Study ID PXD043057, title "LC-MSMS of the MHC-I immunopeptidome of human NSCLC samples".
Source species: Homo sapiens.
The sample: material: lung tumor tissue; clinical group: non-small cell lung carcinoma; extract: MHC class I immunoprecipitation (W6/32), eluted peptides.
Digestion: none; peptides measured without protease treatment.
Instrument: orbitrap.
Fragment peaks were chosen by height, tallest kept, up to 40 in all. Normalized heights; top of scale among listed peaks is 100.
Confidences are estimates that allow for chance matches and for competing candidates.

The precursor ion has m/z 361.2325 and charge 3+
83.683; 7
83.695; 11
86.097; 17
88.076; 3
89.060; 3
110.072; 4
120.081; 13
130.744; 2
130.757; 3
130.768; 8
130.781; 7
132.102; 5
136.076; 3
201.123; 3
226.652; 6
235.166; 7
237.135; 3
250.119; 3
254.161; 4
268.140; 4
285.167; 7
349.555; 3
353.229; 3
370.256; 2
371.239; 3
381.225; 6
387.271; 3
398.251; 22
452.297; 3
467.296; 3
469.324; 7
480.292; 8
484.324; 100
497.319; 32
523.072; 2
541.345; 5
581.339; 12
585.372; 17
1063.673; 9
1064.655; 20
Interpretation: QRLVTPRVL (prob. 0.99)
Modifications: none
Formula: C48H88N16O12
Calculated mass: 1080.6768 Da
Matched intensity: 68%
Backbone bonds with an ion: 6 of 8
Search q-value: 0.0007
Source protein: Small ribosomal subunit protein eS6 (RPS6, P62753)
Residues: 177-185
Protein's organism: Homo sapiens
Measured neutral mass: 1080.676 Da
Fragment assignments:
83.683; 7 = none
83.695; 11 = none
86.097; 17 = Imm-L/I
88.076; 3 = none
89.060; 3 = none
110.072; 4 = none
120.081; 13 = none
130.744; 2 = none
130.757; 3 = none
130.768; 8 = none
130.781; 7 = none
132.102; 5 = y1
136.076; 3 = none
201.123; 3 = internal-VT
226.652; 6 = none
235.166; 7 = none
237.135; 3 = none
250.119; 3 = none
254.161; 4 = internal-PR
268.140; 4 = b2-NH3
285.167; 7 = b2
349.555; 3 = none
353.229; 3 = internal-PRV
370.256; 2 = a3
371.239; 3 = none
381.225; 6 = b3-NH3
387.271; 3 = y3
398.251; 22 = b3
452.297; 3 = none
467.296; 3 = y4-NH3
469.324; 7 = a4
480.292; 8 = b4-NH3
484.324; 100 = y4
497.319; 32 = b4
523.072; 2 = none
541.345; 5 = precursor++
581.339; 12 = b5-NH3
585.372; 17 = y5
1063.673; 9 = none
1064.655; 20 = none